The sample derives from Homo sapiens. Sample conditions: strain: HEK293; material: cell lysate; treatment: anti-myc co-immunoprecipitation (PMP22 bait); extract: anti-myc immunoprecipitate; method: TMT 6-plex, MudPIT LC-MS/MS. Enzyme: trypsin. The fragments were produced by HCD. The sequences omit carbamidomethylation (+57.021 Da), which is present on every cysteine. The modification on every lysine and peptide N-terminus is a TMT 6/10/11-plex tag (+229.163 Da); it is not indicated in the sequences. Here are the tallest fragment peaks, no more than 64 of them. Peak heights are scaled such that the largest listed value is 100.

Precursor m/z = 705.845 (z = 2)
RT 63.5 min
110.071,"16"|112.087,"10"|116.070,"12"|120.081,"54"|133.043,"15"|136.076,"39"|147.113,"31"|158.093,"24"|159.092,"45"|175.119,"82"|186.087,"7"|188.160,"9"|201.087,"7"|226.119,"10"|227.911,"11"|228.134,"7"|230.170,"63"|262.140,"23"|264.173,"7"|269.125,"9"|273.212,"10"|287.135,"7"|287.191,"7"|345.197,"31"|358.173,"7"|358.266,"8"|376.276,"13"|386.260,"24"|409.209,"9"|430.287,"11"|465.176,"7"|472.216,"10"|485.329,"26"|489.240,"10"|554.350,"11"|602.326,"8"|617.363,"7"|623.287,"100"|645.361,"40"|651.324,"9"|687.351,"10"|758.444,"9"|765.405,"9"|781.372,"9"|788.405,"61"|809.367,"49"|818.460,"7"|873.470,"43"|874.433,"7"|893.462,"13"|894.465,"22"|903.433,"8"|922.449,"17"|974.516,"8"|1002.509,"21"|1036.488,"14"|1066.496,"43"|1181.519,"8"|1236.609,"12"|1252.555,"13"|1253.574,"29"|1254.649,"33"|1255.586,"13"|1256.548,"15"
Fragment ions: R-NH3 immonium 112.087, Y immonium 136.076, y1-NH3 158.093, W immonium 159.092, y1 175.119, int NA 186.087, int AE 201.087, int IN 228.134, whole tag 230.170, y2-NH3 287.135, b1 345.197, y3-NH3 358.173, int YDW 465.176, y4-NH3 472.216, y4 489.240, y5 602.326, b3 623.287, a4 781.372, y6 788.405, b4 809.367, y7 903.433, b5 922.449, b6 1036.488, y8 1066.496
Match: DYDWINAER
Assignment confidence: 99%
Modifications: only the fixed ones
Elemental formula: C60[13C]4H92N15[15N]O20
Share of listed intensity explained: 51%
Organism: Homo sapiens
Observed mass: 1409.675 Da